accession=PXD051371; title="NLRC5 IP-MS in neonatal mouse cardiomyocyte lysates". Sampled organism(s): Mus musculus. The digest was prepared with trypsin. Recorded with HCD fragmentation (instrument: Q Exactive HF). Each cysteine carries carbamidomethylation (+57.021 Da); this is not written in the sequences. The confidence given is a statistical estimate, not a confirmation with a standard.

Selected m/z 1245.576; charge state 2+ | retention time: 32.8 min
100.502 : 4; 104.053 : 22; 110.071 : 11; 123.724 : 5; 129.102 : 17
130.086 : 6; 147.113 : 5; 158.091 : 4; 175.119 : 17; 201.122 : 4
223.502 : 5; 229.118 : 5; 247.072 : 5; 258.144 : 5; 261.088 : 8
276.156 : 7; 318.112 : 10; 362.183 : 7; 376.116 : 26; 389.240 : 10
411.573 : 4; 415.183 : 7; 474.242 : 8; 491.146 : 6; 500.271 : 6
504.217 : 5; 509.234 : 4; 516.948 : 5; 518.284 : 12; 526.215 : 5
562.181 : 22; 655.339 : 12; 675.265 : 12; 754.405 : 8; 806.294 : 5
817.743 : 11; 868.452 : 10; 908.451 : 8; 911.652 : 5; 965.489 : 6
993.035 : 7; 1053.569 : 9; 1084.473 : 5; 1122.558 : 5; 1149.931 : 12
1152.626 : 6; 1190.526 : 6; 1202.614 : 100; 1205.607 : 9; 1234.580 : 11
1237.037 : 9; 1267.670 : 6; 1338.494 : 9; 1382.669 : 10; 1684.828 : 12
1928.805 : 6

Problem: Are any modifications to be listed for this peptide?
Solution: No, none.

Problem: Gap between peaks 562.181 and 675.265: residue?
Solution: Between the peaks lies a gap of 113.084, matching leucine or isoleucine (L/I), for which the residue mass is 113.084.

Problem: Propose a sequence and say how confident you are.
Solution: ADMEDLMSSKDDVGKNVHELEK (almost certain)

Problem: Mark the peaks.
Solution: {"y1": 147.113, "y2": 276.156, "y3": 389.240, "y4": 518.284, "y5": 655.339, "y6": 754.405, "y7": 868.452, "y9": 1053.569, "y10": 1152.626, "y11": 1267.670, "y12": 1382.669, "y15": 1684.828, "y16^2": 908.451, "b3": 318.112, "b5": 562.181, "b6": 675.265, "b7": 806.294, "b12": 1338.494, "y1-18": 129.102, "y1-17": 130.086, "y2-18": 258.144, "y4-18": 500.271, "int DME": 376.116, "int DMED": 491.146, "int HELE": 509.234, "imm(M)": 104.053, "imm(H)": 110.071}

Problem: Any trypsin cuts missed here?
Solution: Cleavage was missed after K10 and K15, for a total of 2.

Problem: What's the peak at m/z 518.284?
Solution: At m/z 518.284: y4, corresponding to the last 4 residues (ELEK), charge 1+.